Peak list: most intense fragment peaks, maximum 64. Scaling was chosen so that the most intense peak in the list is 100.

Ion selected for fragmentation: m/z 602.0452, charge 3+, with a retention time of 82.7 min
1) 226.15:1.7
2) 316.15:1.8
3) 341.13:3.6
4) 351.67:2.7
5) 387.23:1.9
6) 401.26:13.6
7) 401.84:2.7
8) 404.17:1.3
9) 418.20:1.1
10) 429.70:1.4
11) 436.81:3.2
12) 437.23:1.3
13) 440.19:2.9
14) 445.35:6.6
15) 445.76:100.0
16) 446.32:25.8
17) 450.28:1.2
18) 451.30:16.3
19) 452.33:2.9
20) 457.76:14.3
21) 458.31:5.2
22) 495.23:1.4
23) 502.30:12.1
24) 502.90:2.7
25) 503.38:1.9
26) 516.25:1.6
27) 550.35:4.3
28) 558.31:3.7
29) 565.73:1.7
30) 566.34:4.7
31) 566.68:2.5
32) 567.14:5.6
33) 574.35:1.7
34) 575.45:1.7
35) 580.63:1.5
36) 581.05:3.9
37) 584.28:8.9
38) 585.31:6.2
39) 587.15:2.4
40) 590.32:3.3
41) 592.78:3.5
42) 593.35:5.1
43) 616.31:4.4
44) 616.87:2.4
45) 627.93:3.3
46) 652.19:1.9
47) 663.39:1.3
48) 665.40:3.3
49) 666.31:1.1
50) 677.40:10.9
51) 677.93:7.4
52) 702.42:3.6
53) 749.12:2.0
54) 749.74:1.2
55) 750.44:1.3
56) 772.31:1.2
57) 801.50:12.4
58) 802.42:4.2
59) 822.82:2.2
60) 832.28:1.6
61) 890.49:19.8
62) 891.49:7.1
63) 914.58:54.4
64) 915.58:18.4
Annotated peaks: 451.30 y1 +K[+304.2071], 550.35 y2 +V, 665.40 y3 +D, 890.49 y5 +PQ, 445.76 y5++, 502.30 y6++ +L, 702.42 b4, 801.50 b5 +V, 401.26 b5++, 914.58 b6 +L, 457.76 b6++, 627.93 b9++ +PQD, 677.40 b10++ +V, 452.33 y1 13C, 666.31 y3 13C, 802.42 b5 13C, 891.49 y5 13C, 915.58 b6 13C
Shortlist: {"[+304.2071]-VLNAVLPQDVK[+304.2071]": "99%"}
PTMs: a TMTpro tag on the N-terminus and a TMTpro tag on K11 | Molecular formula: C70[13C]14H144N16[15N]4O22 | Monoisotopic mass: 1803.1115 Da | Precursor error: +1.2 ppm | Explained intensity: 66% | Backbone bonds with an ion: 6 of 10 | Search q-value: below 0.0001 | Protein match: 3-isopropylmalate dehydrogenase (leuB, A0A291QGM3) | Location: 29-39

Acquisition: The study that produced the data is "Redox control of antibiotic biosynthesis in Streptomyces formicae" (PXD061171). Sample from Streptomyces formicae. Conditions of this sample: material: whole-cell biomass; medium: SFM agar; time: 5 days growth. Digested with trypsin. Which instrument and fragmentation? Orbitrap Eclipse and CID. Fragment tolerance: 0.5 m/z.